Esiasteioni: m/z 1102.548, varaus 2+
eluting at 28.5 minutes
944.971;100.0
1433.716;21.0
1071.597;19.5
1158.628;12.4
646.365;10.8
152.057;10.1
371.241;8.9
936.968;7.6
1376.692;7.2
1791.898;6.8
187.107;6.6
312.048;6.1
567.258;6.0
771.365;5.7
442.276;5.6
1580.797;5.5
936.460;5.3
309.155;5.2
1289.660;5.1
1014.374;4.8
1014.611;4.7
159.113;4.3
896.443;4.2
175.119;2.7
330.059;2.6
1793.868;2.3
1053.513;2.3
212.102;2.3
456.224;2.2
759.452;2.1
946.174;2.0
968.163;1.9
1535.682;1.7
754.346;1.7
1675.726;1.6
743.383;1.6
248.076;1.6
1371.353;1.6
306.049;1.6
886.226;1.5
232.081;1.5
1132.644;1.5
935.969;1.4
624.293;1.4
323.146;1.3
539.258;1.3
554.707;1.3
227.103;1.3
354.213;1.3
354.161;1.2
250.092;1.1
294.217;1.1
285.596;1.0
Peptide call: SVEPPNFGSMSPTNIGFAPVR
Confidence: 99%
Share of listed intensity explained: 80%; Bonds covered: 14 of 20; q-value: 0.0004; Protein: TonB dependent receptor (CCNA_03615, A0A0H3CDK2); Location: 465-485
Explained peaks:
944.971;100.0 [y18^2]
1433.716;21.0 [y14]
1071.597;19.5 [y10]
1158.628;12.4 [y11]
646.365;10.8 [y6]
152.057;10.1 [unassigned]
371.241;8.9 [y3]
936.968;7.6 [y18-NH3^2 isotope]
1376.692;7.2 [y13]
1791.898;6.8 [y17]
187.107;6.6 [b2]
312.048;6.1 [unassigned]
567.258;6.0 [unassigned]
771.365;5.7 [b7]
442.276;5.6 [y4]
1580.797;5.5 [y15]
936.460;5.3 [y18-NH3^2]
309.155;5.2 [int. PPN]
1289.660;5.1 [y12]
1014.374;4.8 [unassigned]
1014.611;4.7 [unassigned]
159.113;4.3 [a2]
896.443;4.2 [y17^2]
175.119;2.7 [y1]
330.059;2.6 [unassigned]
1793.868;2.3 [unassigned]
1053.513;2.3 [unassigned]
212.102;2.3 [int. PN]
456.224;2.2 [int. PPNF]
759.452;2.1 [y7]
946.174;2.0 [unassigned]
968.163;1.9 [unassigned]
1535.682;1.7 [unassigned]
754.346;1.7 [b7-NH3]
1675.726;1.6 [unassigned]
743.383;1.6 [unassigned]
248.076;1.6 [unassigned]
1371.353;1.6 [unassigned]
306.049;1.6 [unassigned]
886.226;1.5 [unassigned]
232.081;1.5 [unassigned]
1132.644;1.5 [unassigned]
935.969;1.4 [y18-H2O^2]
624.293;1.4 [b6]
323.146;1.3 [unassigned]
539.258;1.3 [unassigned]
554.707;1.3 [unassigned]
227.103;1.3 [int. EP]
354.213;1.3 [y3-NH3]
354.161;1.2 [unassigned]
250.092;1.1 [unassigned]
294.217;1.1 [unassigned]
285.596;1.0 [unassigned]

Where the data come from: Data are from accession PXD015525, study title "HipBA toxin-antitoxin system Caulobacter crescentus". This one is from Caulobacter vibrioides NA1000. Experimental condition: strain: NA1000; material: cells; genotype: wild type; time: exponential phase; medium: PYE; extract: SCX fraction, IMAC phosphopeptide enrichment. Proteins were subjected to digestion with trypsin. Fragment spectra were generated by HCD and measured on Q Exactive.